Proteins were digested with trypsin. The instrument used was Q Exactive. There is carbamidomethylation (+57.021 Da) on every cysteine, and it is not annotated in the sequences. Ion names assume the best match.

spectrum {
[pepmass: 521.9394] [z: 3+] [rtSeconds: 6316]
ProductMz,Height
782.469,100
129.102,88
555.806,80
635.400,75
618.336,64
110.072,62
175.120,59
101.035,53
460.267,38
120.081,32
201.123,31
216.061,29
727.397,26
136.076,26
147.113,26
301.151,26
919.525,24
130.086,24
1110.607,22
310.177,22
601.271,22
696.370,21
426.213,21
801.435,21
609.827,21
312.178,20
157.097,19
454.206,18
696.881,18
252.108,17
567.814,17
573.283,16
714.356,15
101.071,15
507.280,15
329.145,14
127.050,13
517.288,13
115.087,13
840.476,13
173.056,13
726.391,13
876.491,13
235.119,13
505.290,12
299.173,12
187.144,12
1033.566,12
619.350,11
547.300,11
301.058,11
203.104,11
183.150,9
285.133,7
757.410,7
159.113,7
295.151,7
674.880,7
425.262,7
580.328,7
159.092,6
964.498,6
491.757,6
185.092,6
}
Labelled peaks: 175.120 y1 +R, 312.178 y2 +H, 425.262 y3 +I, 635.400 y5 +LP, 782.469 y6 +F, 919.525 y7 +H, 460.267 y7^2+, 1033.566 y8 +N, 517.288 y8^2+, 567.814 y9^2+ +T, 618.336 y10^2+ +T, 674.880 y11^2+ +I, 101.035 b1 +[Carbamyl]-G, 216.061 b2 +D, 329.145 b3 +I, 295.151 y2-NH3, 505.290 y4-NH3, 609.827 y10-NH3^2+, 301.151 a3, 185.092 int TT-H2O, 203.104 int TT, 252.108 int NH, 285.133 int HF, 454.206 int TTNH, 110.072 Imm-H, 120.081 Imm-F
Putative peptide: [Carbamyl]-GDITTNHFLPIHR [good]
Elemental formula: C69H106N22O20
Monoisotopic mass: 1562.7954 Da
Explained intensity: 51%
Bonds covered: 11 of 12
Observed mass: 1562.796 Da